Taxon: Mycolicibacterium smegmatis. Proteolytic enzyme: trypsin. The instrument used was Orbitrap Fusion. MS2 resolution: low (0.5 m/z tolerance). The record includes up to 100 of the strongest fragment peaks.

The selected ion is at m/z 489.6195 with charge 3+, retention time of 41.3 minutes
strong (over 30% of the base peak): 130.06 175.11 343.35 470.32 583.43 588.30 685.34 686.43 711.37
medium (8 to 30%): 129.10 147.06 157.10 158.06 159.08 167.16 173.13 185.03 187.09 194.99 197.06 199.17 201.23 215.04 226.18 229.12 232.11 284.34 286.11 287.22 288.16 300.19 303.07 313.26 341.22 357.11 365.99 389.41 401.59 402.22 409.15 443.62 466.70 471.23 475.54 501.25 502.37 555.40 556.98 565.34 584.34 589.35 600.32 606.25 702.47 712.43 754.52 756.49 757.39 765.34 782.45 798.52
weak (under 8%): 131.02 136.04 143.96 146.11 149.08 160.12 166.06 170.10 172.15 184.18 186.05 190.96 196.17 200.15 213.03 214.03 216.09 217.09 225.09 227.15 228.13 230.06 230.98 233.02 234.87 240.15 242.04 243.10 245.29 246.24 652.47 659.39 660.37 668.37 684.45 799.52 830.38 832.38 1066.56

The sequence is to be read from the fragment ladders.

Charge 3+ and m/z 489.6195 put the neutral mass of the precursor at 1465.837 Da.

The y series goes from the C-terminus, and its starting value is water plus a proton (19.018):
y1 175.11: +156.09 = R
y2 303.07: +127.96 = K/Q
y3 402.22: +99.15 = V
y4 501.25: +99.03 = V
y5 588.30: +87.05 = S
y6 685.34: +97.04 = P
y7 756.49: +71.15 = A
From the last y ion up to MH+: 710.35 = an unassigned stretch

b series (read from the N-terminus; start 1.007, a proton):
b2 228.13: +227.12 = a gap (could be A + R, or K/Q + V, or L/I + N, in either order)
b3 341.22: +113.09 = L/I
b4 470.32: +129.10 = E
b6 711.37: +241.05 = a gap (could be K/Q + L/I, in either order)
b7 782.45: +71.08 = A

Sequence with mass gaps: [227.12 Da]LE[241.05 Da]APSVV(K/Q)R. L stands for leucine or isoleucine, which have the same mass.

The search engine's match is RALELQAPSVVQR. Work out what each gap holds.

227.12: RA, 227.138 by calculation
241.05: LQ, 241.143 by calculation
Its calculated mass is 1465.837 Da, and the precursor gives 1465.837.

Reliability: almost certain
Peaks accounted for:
129.10	a1
157.10	y1-H2O
175.11	y1
228.13	b2
286.11	y2-NH3
303.07	y2
313.26	a3
341.22	b3
343.35	y6(2+)
402.22	y3
470.32	b4
471.23	b4 isotope
501.25	y4
565.34	b5-H2O
588.30	y5
668.37	y6-NH3
685.34	y6
686.43	y6 isotope
711.37	b6
712.43	b6 isotope
756.49	y7
782.45	b7